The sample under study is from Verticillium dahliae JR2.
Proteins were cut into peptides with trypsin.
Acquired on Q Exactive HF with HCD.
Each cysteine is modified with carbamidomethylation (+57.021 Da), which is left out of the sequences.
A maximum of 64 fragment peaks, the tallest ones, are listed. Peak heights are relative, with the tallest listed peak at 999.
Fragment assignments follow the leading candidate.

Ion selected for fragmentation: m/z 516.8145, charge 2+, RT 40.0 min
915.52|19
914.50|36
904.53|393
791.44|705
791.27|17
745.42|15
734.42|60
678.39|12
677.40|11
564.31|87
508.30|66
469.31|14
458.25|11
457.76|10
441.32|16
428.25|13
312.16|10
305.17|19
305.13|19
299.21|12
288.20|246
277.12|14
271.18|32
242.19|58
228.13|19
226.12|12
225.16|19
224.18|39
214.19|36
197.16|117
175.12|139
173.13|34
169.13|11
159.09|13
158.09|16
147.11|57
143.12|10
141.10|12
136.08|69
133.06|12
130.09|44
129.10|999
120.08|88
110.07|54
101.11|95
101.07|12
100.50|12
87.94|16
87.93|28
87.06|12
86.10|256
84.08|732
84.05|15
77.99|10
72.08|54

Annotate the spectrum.
y1 at 175.12; y2 at 288.20; y4 at 564.31; y5 at 677.40; y6 at 734.42; y7 at 791.44; y8 at 904.53; b2 at 242.19; b3 at 299.21; b5 at 469.31; b7 at 745.42; y1-NH3 at 158.09; y2-NH3 at 271.18; b2-H2O at 224.18; b2-NH3 at 225.16; a1 at 101.11; a2 at 214.19; prec-NH3 2+ at 508.30; internal LGG at 228.13; internal FE at 277.12; Imm-E-H2O at 84.05; Imm-K-NH3 at 84.08; Imm-L/I at 86.10; Imm-F at 120.08

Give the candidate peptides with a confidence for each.
KLGGIFELR (confidence 0.99)

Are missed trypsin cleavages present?
The number of missed sites is 1: after K1.

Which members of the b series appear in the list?
b2, b3, b5 and b7.